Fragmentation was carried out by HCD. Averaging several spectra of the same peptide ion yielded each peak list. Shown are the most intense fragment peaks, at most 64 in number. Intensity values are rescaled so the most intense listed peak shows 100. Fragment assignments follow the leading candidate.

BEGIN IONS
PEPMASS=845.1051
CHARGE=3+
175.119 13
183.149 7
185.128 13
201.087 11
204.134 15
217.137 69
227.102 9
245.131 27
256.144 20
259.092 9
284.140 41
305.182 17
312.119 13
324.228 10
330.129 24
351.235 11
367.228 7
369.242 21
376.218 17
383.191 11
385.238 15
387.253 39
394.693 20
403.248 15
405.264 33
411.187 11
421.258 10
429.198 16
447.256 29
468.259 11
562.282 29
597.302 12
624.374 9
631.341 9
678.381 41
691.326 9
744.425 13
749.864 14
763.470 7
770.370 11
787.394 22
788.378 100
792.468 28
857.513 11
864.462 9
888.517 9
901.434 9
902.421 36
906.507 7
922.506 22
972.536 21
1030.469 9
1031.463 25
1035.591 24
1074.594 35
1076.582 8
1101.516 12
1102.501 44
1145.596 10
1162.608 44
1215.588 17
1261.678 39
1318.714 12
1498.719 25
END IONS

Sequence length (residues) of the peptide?
Length: 24 residues.

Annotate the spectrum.
204.13: y2 +GK, 305.18: y3 +T, 376.22: y4 +A, 447.26: y5 +A, 562.28: y6 +N(deam), 691.33: y7 +E, 788.38: y8 +P, 394.69: y8^2, 902.42: y9 +N, 1031.46: y10 +E, 1102.50: y11 +A, 1215.59: y12 +L, 1498.72: y14 +PW, 749.86: y14^2, 245.13: b2 +MI, 922.51: b9, 1035.59: b10 +I, 1318.71: b12 +PW, 770.37: y8-18, 217.14: a2, 185.13: internal-LA, 201.09: internal-AE, 227.10: internal-PE, 256.14: internal-PW-28, 284.14: internal-PW, 324.23: internal-PLL, 468.26: internal-PWLA, 597.30: internal-PWLAE

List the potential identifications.
MIPAPLLGEIPWLAENPEN(deam)AATGK
Reliability: very strong, 99%
Other possibilities: none

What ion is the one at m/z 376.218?
m/z 376.218 = y4; the last 4 residues (ATGK), charge 1+.

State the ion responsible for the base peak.
m/z 788.378, ion y8, the last 8 residues (PENAATGK), charge 1+.

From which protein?
ATP-dependent dethiobiotin synthetase BioD 1 (bioD1, P13000), residues 195 to 218.

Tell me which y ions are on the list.
y2, y3, y4, y5, y6, y7, y8, y9, y10, y11, y12 and y14.